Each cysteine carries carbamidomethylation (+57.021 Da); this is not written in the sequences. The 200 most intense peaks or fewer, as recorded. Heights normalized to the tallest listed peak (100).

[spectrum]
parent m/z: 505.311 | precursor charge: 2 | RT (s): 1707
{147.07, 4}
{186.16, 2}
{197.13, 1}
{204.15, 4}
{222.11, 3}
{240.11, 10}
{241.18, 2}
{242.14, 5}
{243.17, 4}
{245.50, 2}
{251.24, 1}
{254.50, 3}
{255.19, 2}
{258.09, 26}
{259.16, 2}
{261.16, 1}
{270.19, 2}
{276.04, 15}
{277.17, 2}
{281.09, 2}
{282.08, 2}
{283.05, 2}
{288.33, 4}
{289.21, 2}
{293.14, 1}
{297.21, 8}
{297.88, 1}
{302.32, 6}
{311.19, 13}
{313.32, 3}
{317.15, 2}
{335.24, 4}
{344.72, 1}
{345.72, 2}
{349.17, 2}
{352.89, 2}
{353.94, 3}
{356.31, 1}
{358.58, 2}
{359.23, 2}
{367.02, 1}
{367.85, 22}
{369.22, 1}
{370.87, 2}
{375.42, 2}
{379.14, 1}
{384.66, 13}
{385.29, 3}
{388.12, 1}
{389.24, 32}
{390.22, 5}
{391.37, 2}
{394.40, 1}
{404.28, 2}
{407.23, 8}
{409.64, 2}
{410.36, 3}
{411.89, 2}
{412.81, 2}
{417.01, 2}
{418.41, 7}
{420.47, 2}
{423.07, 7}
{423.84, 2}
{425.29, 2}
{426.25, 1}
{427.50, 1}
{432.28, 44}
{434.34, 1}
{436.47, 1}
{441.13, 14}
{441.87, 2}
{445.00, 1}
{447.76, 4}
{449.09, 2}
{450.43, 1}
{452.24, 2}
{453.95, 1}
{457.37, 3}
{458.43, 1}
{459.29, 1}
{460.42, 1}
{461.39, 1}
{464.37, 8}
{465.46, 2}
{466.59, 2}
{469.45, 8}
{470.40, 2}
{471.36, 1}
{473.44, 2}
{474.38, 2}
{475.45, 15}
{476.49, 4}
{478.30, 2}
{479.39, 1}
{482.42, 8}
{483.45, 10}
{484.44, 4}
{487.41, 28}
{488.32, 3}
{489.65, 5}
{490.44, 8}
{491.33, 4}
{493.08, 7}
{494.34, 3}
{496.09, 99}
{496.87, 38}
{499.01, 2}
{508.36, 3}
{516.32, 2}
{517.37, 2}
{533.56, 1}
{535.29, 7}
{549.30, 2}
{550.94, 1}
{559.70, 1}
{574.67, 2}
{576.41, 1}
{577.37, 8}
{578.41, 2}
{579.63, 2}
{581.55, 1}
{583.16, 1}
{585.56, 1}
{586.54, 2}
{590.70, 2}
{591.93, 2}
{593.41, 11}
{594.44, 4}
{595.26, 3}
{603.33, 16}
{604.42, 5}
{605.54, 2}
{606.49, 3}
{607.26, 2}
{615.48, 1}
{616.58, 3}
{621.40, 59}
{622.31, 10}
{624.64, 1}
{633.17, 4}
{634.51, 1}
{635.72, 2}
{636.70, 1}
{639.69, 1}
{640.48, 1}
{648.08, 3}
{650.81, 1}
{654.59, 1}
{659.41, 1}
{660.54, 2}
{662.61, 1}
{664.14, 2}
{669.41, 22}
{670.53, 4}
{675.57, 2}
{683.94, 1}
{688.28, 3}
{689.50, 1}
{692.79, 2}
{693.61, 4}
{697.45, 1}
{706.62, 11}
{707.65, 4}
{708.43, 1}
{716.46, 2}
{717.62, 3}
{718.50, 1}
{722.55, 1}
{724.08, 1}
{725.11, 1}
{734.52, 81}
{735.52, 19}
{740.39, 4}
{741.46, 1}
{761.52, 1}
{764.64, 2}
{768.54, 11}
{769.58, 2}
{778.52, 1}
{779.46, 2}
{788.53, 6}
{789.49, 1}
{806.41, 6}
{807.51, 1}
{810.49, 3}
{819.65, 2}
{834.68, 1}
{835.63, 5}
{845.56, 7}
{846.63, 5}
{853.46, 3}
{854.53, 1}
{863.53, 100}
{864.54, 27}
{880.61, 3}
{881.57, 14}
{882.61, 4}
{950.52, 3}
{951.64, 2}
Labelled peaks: 147.07 -> y(1) +K; 276.04 -> y(2) +E; 389.24 -> y(3) +L; 603.33 -> y(5) +TI; 740.39 -> y(6) +H; 853.46 -> y(7) +L; 270.19 -> b(2) +RL; 407.23 -> b(3) +H; 508.36 -> b(4) +T; 621.40 -> b(5) +I; 311.19 -> b(5)^2; 734.52 -> b(6) +L; 367.85 -> b(6)^2; 863.53 -> b(7) +E; 432.28 -> b(7)^2; 258.09 -> y(2)-18; 716.46 -> b(6)-18; 845.56 -> b(7)-18; 593.41 -> a(5); 496.09 -> prec-18^2; 622.31 -> b(5) iso1; 735.52 -> b(6) iso1; 741.46 -> y(6) iso1; 854.53 -> y(7) iso1; 864.54 -> b(7) iso1
Call: RLHTILEK (near certain)
PTMs: none; Explained intensity: 51%; Backbone bonds with an ion: 7 of 7; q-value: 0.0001; From protein: ATP-dependent protease ATPase subunit HslU (hslU, A6QGF4); Protein's organism: Staphylococcus aureus; Measured neutral mass: 1008.607 Da; Residues whose order the peaks leave open: none

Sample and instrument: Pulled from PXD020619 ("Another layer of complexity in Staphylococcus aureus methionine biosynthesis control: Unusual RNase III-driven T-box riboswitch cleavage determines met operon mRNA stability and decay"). The sample is from Staphylococcus aureus subsp. aureus str. Newman. Proteins were digested with trypsin. The peptide ions were fragmented by CID. Fragment m/z values are accurate only to about 0.5.